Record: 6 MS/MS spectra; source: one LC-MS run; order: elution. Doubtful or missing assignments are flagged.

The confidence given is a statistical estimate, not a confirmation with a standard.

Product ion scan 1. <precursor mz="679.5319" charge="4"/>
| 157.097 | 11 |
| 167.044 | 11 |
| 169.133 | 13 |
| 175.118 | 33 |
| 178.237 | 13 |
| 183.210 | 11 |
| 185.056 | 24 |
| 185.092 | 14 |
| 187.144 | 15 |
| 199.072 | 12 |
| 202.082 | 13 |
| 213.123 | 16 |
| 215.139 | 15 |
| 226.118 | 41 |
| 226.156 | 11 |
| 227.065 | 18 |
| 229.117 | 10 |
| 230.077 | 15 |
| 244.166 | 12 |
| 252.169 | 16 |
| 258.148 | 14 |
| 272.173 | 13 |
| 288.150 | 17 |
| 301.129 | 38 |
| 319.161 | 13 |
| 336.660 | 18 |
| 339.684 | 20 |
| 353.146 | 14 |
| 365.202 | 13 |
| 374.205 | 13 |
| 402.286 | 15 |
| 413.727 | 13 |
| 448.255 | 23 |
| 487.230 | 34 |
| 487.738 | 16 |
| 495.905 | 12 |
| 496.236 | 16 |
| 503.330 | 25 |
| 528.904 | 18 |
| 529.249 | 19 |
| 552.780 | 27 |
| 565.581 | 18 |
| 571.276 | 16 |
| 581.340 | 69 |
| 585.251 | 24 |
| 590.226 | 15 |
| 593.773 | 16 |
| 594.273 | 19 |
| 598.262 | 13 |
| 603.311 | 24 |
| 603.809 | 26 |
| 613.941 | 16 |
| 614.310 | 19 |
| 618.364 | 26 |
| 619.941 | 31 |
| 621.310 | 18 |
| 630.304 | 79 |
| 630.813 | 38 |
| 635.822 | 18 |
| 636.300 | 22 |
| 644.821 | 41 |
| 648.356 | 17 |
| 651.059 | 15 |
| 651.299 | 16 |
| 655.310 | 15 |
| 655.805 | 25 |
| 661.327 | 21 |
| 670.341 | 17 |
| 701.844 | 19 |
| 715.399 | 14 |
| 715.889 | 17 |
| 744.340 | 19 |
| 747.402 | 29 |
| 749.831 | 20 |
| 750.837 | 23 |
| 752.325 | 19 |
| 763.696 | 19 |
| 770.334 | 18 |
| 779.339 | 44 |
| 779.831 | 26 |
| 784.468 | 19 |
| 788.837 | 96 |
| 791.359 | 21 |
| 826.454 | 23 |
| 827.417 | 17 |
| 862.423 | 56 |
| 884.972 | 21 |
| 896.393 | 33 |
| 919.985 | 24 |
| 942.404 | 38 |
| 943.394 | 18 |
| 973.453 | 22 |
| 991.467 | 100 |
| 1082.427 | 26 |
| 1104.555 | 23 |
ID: NDGVKESS[+79.9663]ESTNT[+79.9663]TIEDEDTKVR isolated at M+1, probability 0.35; alternatively NDGVKES[+79.9663]SESTNT[+79.9663]TIEDEDTKVR isolated at M+1, probability 0.25; alternatively NDGVKESSES[+79.9663]TNT[+79.9663]TIEDEDTKVR isolated at M+1, probability 0.10; alternatively NDGVKESS[+79.9663]ESTNTT[+79.9663]IEDEDTKVR isolated at M+1, probability 0.05
Positional isomers that this scan does not fully resolve.
Measured neutral mass: 2714.098 Da (M+1 peak)
Annotation (top candidate): 991.467 = y8; 862.423 = y7; 644.821 = y11-H3PO4 2+; 487.230 = y8-H2O 2+; 175.118 = y1; 747.402 = y6; 552.780 = y9 2+; 618.364 = y5; 603.809 = y10 2+ isotope; 503.330 = y4; 603.311 = y10 2+; 1104.555 = y9; 750.837 = y12 2+; 973.453 = y8-H2O; 701.844 = y12-H3PO4 2+; 288.150 = y7 3+; 252.169 = y4 2+; 496.236 = y8 2+; 402.286 = y3; 230.077 = b2; 365.202 = y6-H2O 2+; 374.205 = y6 2+; 202.082 = a2

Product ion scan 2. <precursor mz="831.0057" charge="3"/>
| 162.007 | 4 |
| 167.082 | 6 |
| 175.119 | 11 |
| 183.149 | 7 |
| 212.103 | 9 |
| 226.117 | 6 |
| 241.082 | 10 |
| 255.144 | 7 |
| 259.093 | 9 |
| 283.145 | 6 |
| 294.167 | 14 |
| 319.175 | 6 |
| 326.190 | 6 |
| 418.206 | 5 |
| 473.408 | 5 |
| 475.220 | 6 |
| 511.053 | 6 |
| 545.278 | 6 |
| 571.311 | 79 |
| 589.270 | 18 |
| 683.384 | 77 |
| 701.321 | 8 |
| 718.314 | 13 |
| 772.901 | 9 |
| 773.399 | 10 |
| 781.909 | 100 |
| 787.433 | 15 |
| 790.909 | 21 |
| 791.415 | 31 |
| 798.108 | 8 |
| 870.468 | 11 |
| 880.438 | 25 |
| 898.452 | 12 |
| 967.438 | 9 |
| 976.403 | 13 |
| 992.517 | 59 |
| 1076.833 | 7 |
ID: KAGPLGGSSY[+79.9663]EEEEEEEGGGGGER isolated at M+1, probability 0.50; alternatively KAGPLGGS[+79.9663]SYEEEEEEEGGGGGER isolated at M+1, probability 0.20; alternatively KAGPLGGSS[+79.9663]YEEEEEEEGGGGGER isolated at M+1, probability 0.20
Positional isomers that this scan does not fully resolve.
Measured neutral mass: 2489.995 Da (M+1 peak)
Annotation (top candidate): 589.270 = y7; 718.314 = y8; 976.403 = y10; 175.119 = y1; 475.220 = y5; 418.206 = y4

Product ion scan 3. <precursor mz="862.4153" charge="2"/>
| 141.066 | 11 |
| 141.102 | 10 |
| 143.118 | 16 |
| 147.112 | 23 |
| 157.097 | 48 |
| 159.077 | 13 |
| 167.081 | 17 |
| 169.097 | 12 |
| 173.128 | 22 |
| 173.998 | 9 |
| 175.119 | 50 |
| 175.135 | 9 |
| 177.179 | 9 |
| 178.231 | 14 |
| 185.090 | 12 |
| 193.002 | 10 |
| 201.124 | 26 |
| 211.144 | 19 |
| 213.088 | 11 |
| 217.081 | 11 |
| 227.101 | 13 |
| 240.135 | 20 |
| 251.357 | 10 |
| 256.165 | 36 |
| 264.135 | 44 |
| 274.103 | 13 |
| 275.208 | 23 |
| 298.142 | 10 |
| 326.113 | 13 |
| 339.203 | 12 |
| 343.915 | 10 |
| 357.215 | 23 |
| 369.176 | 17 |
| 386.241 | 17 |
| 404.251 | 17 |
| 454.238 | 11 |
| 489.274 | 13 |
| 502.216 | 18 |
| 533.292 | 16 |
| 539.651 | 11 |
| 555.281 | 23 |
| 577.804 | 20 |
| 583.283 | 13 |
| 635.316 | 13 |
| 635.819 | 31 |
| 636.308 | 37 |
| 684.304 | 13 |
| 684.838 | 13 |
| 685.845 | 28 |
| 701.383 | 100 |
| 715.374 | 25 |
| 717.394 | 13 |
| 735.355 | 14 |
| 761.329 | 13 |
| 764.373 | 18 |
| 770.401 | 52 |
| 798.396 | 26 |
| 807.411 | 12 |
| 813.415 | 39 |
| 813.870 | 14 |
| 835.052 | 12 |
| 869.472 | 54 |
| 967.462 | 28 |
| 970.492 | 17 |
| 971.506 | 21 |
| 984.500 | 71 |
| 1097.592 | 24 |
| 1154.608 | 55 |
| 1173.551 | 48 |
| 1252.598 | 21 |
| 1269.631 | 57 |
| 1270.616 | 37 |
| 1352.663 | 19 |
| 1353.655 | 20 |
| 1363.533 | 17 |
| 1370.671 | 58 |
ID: GVVTN[+0.9840]GLDVS[+79.9663]PAEEKK, probability 0.90
Bonds covered: 10 of 15; Measured neutral mass: 1722.816 Da; Stretches of unproven order: G1-V2, G6-D8, V9-S10, P11-A12
Annotation: 701.383 = y6; 984.500 = y9-H3PO4; 1370.671 = y13-H3PO4; 1269.631 = y12-H3PO4; 1154.608 = y11-H3PO4; 869.472 = y8-H3PO4; 770.401 = y7-H3PO4; 157.097 = b2; 813.415 = prec-H3PO4 2+; 256.165 = b3; 685.845 = y13-H3PO4 2+; 967.462 = y8; 201.124 = internal VT; 1097.592 = y10-H3PO4; 275.208 = y2; 357.215 = b4; 555.281 = internal PAEEK; 147.112 = y1; 173.128 = internal VT-CO; 1252.598 = y11; 577.804 = y11-H3PO4 2+; 386.241 = y3-H2O; 404.251 = y3; 533.292 = y4; 635.316 = y12-H3PO4 2+; 684.304 = y12 2+; 274.103 = internal TN[+0.9840]G; 339.203 = b4-H2O; 169.097 = internal PA; 454.238 = b5-H2O; 217.081 = internal TN[+0.9840]; 298.142 = internal PAE; 141.102 = internal PA-CO

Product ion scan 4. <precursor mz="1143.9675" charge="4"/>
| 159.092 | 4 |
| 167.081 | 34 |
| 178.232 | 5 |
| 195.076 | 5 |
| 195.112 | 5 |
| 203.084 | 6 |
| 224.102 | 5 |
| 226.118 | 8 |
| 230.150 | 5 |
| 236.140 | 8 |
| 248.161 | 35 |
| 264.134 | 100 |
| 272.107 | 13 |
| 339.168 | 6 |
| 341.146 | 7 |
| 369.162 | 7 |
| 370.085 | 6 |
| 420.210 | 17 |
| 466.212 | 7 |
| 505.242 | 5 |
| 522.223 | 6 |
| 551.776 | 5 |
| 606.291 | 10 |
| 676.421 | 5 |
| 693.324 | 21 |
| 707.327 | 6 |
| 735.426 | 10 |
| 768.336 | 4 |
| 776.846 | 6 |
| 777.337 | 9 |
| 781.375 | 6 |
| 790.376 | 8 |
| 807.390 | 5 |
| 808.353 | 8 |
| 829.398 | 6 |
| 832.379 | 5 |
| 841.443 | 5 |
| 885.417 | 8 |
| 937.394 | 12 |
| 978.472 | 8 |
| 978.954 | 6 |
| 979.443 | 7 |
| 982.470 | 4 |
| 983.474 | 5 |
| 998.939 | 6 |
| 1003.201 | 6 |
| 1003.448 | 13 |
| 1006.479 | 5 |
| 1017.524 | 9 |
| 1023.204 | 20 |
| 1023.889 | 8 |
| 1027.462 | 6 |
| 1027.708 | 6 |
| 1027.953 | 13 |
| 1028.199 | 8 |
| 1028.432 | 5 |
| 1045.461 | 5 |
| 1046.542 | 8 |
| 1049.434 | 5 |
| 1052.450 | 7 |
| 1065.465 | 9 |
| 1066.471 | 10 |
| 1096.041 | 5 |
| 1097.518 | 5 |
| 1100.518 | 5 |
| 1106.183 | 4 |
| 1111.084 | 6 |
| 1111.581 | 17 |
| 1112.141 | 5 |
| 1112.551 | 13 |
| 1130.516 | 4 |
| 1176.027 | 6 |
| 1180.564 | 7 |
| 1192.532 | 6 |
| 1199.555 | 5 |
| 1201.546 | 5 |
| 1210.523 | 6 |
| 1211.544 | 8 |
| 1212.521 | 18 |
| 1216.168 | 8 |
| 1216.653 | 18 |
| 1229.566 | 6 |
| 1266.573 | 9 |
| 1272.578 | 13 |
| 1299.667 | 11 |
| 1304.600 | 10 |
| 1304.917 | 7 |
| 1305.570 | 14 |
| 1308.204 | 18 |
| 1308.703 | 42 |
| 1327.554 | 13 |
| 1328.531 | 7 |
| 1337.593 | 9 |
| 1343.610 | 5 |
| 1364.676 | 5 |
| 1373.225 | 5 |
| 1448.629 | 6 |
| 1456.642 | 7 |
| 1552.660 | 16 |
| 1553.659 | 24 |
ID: MAS[+79.9663]PPPSGPPSAAHT[+79.9663]PFHQS[+79.9663]PVEEKSEPQDFQEDSWGDTK, probability 0.55; alternatively MAS[+79.9663]PPPSGPPS[+79.9663]AAHTPFHQS[+79.9663]PVEEKSEPQDFQEDSWGDTK, probability 0.15; alternatively MAS[+79.9663]PPPSGPPS[+79.9663]AAHT[+79.9663]PFHQSPVEEKSEPQDFQEDSWGDTK, probability 0.05
Positional isomers that this scan does not fully resolve.
Measured neutral mass: 4571.841 Da
Annotation (top candidate): 248.161 = y2; 1553.659 = y13 isotope; 693.324 = y6; 1212.521 = y10; 420.210 = y4; 1552.660 = y13; 272.107 = b3-H3PO4; 1327.554 = y11; 937.394 = y8; 1066.471 = y9 isotope; 606.291 = y5; 1065.465 = y9; 808.353 = y7; 341.146 = internal PQD; 466.212 = b5-H3PO4; 369.162 = b4-H3PO4; 203.084 = b2; 707.327 = b8-H3PO4; 370.085 = b3; 1210.523 = y21-H3PO4 2+; 1176.027 = y20 2+; 339.168 = internal PPSG; 230.150 = y2-H2O; 159.092 = W immonium

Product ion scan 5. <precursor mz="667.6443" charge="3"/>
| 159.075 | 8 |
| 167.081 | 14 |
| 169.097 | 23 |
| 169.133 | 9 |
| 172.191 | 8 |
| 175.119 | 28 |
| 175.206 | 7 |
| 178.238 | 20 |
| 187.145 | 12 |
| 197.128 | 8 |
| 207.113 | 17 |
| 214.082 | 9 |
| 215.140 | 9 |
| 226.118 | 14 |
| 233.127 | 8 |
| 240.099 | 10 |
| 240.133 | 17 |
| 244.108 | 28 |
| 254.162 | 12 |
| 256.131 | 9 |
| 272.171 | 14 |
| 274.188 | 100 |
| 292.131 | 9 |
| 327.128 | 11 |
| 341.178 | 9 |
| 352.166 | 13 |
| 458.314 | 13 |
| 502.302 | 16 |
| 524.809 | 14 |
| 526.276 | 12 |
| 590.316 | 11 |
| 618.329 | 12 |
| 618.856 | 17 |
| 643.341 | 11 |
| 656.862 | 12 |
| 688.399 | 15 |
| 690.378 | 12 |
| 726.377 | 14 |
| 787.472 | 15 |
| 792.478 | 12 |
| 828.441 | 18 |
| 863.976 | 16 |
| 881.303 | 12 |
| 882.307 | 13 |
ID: RPSANC[+57.0215]DPY[+79.9663]AVTEAIVR isolated at M+2, probability 0.50; alternatively RPS[+79.9663]ANC[+57.0215]DPYAVTEAIVR isolated at M+2, probability 0.35
Positional isomers that this scan does not fully resolve.
Measured neutral mass: 1999.911 Da (M+2 peak)
Annotation (top candidate): 274.188 = y2; 175.119 = y1; 787.472 = y7; 688.399 = y6; 458.314 = y4; 254.162 = b2; 526.276 = b5; 256.131 = internal PSA

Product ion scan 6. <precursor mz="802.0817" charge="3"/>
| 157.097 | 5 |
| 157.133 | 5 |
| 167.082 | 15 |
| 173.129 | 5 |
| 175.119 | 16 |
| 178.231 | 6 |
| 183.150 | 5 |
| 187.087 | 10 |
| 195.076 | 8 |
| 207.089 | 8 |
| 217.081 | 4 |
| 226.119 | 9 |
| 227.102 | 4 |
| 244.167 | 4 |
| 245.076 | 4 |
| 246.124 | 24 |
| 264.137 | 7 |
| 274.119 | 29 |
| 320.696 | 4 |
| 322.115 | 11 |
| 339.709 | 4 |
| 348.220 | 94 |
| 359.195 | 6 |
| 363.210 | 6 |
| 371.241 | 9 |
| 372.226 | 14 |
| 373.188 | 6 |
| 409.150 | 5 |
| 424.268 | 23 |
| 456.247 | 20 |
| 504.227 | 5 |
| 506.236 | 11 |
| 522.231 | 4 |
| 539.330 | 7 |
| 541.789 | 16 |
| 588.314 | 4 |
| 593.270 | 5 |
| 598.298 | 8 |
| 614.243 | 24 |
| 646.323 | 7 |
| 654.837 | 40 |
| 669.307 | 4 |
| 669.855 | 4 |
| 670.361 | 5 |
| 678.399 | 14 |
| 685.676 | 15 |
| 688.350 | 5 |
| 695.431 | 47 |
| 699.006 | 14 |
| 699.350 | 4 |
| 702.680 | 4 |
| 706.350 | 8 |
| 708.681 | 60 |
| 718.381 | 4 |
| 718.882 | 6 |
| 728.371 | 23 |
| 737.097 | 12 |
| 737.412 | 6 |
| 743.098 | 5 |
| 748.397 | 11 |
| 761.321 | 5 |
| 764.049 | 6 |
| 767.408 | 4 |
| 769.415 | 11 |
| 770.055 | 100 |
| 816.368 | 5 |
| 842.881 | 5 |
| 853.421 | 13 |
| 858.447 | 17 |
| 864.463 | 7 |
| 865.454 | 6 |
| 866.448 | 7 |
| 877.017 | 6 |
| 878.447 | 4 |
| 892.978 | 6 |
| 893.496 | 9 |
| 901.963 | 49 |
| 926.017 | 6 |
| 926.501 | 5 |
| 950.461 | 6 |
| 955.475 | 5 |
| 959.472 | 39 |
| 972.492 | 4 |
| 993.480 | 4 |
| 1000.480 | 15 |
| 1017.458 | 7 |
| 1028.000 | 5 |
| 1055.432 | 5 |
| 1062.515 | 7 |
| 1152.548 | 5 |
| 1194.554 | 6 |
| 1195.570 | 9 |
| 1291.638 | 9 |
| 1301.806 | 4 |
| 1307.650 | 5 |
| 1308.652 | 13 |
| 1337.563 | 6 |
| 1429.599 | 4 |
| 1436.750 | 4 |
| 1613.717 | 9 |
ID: no confident match
Measured neutral mass: 2403.223 Da

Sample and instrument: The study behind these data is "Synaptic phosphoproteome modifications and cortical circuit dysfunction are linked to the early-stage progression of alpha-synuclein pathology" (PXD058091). Derived from Mus musculus. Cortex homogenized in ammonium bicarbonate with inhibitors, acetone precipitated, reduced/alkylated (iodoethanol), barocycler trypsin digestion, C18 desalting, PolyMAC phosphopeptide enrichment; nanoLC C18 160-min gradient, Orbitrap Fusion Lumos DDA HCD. Recorded for this sample: strain: C57; material: sensorimotor cortex homogenate; treatment: monomeric alpha-synuclein (control); time: 3 months post-injection; extract: phosphopeptide enrichment (PolyMAC). Digestion of the proteins employed trypsin. Which instrument and fragmentation? Orbitrap Fusion Lumos and HCD.